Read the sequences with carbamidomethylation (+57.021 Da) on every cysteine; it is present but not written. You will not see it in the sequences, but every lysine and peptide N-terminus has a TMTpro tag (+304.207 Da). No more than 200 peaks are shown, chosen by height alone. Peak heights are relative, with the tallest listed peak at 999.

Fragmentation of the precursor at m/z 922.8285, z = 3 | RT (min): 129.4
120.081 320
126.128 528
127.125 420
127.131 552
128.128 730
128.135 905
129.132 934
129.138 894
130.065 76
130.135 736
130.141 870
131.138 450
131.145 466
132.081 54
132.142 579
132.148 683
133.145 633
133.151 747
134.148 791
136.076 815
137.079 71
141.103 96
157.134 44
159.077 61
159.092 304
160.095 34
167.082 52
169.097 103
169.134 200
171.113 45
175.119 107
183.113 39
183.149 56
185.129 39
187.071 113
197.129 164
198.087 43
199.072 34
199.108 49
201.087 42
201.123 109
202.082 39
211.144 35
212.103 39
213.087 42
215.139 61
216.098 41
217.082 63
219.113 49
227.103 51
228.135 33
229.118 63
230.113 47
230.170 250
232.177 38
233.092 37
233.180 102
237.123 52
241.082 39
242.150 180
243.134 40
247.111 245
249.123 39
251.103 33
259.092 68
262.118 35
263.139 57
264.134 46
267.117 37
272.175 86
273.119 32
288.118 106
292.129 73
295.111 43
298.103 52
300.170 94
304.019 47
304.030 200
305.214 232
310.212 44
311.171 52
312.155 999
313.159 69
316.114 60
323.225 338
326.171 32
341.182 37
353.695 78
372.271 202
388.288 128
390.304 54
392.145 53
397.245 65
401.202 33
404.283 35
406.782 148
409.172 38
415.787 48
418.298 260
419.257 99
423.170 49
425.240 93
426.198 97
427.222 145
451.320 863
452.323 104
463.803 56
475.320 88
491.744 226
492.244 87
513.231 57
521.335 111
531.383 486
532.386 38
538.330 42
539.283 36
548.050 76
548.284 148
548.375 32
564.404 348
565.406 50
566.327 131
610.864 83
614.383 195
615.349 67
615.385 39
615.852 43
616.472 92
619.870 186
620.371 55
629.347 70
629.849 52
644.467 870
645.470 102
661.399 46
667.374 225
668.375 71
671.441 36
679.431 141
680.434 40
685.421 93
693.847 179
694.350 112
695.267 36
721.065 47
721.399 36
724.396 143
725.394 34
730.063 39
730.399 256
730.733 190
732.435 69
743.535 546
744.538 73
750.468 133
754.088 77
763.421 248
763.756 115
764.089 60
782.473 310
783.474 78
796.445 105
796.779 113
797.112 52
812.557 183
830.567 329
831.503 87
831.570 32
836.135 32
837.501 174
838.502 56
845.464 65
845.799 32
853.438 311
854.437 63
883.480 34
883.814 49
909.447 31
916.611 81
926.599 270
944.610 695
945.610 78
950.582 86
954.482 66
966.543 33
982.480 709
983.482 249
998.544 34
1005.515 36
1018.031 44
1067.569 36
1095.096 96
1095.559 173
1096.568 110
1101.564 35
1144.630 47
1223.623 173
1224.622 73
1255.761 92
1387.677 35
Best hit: NFTGEEIQYMLWLSADLK
Confidence: 99%
Chemical formula: C115[13C]14H198N24[15N]4O36S
Calculated monoisotopic mass: 2765.4595 Da
Intensity explained: 54%
Backbone bonds with an ion: 14 of 17
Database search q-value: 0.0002
Protein: Ornithine transcarbamylase, mitochondrial (Otc, P00481)
Residues the ladder does not order: Y9-W12
Labelled peaks: 451.320: y1, 564.404: y2, 679.431: y3, 750.468: y4, 837.501: y5, 950.582: y6, 419.257: b1, 566.327: b2, 667.374: b3, 724.396: b4, 853.438: b5, 982.480: b6, 1095.559: b7, 1223.623: b8, 763.421: y10-H2O(2+), 538.330: a2, 954.482: a6, 1067.569: a7, 288.118: TGE internal, 298.103: GEE-H2O internal, 316.114: GEE internal, 423.170: QYM internal, 120.081: immonium F, 136.076: immonium Y, 159.092: immonium W, 305.214: cleaved tag, 126.128: tag reporter, 127.125: tag reporter, 127.131: tag reporter, 128.128: tag reporter, 128.135: tag reporter, 129.132: tag reporter, 129.138: tag reporter, 130.135: tag reporter, 130.141: tag reporter, 131.138: tag reporter, 131.145: tag reporter, 132.142: tag reporter, 132.148: tag reporter, 133.145: tag reporter, 133.151: tag reporter, 134.148: tag reporter, 137.079: immonium Y iso1, 160.095: immonium W iso1, 452.323: y1 iso1, 565.406: y2 iso1, 668.375: b3 iso1, 680.434: y3 iso1, 725.394: b4 iso1, 838.502: y5 iso1, 854.437: b5 iso1, 983.482: b6 iso1, 1096.568: b7 iso1, 1224.622: b8 iso1

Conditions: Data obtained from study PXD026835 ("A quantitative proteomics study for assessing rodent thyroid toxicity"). Species sampled: Rattus norvegicus. The sample: strain: Wistar (RjHan:WI), male; material: liver; fraction: 1. Proteins were digested with trypsin. Instrument used: Q Exactive HF. Fragmentation used: HCD.